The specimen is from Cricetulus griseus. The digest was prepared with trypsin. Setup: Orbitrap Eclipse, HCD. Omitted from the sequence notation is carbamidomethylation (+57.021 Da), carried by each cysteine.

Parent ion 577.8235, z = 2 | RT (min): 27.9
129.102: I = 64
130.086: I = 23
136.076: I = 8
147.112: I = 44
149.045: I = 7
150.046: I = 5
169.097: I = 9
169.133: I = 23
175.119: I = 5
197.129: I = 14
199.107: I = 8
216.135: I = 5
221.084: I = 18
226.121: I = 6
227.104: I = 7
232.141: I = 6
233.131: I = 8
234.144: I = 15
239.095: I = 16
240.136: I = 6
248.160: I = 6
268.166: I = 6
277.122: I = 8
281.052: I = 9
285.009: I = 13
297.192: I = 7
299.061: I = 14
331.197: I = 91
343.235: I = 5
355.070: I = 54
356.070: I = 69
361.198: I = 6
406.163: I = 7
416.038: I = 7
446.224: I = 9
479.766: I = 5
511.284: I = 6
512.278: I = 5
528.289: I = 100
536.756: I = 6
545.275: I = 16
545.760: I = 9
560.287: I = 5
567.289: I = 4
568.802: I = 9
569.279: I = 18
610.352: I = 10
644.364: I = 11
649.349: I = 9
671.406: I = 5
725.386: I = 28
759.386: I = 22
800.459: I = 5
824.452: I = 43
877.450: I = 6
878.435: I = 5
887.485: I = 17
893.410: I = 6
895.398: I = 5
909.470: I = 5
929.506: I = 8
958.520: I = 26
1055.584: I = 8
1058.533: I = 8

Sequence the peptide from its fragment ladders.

Precursor m/z 577.8235 at 2+ works out to 1153.632 Da neutral mass.

The y series is read from the C-terminus and starts from water plus a proton (19.018):
y1 147.112: +128.094 = K
y2 234.144: +87.032 = S
y3 331.197: +97.053 = P
y4 446.224: +115.027 = D
y6 644.364: +198.140 = a gap consistent with V + V
y7 759.386: +115.022 = D
y8 887.485: +128.099 = K
y9 958.520: +71.035 = A
y10 1055.584: +97.064 = P
MH+ exceeds the last y ion by 99.06, corresponding to V

Take a proton (1.007) as the start and read the b series from the N-terminus:
b2 197.129: +196.122 = maybe P + V; order not shown
b3 268.166: +71.037 = A
b5 511.284: +243.118 = maybe D + K, or G + W, or R + S; order not shown
b6 610.352: +99.068 = V
b8 824.452: +214.100 = maybe D + V; order not shown
Subtracting water and the last b ion from MH+: 312.18 = an unassigned stretch

The complement of y 446.224 lies 99.07 from b 610.352: V

The peptide that matches is VPAKDVVDPSK, with a calculated mass of 1153.634 Da.

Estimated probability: 0.99
Peak annotations:
| m/z | ion |
|---|---|
| 147.112 | y_1+ |
| 234.144 | y_2+ |
| 331.197 | y_3+ |
| 446.224 | y_4+ |
| 644.364 | y_6+ |
| 759.386 | y_7+ |
| 887.485 | y_8+ |
| 958.520 | y_9+ |
| 479.766 | y_9++ |
| 1055.584 | y_10+ |
| 528.289 | y_10++ |
| 197.129 | b_2+ |
| 268.166 | b_3+ |
| 511.284 | b_5+ |
| 610.352 | b_6+ |
| 824.452 | b_8+ |
| 129.102 | y_1-H2O+ |
| 130.086 | y_1-NH3+ |
| 216.135 | y_2-H2O+ |
| 169.133 | a_2+ |
| 169.097 | internal PA |
| 297.192 | internal PAK |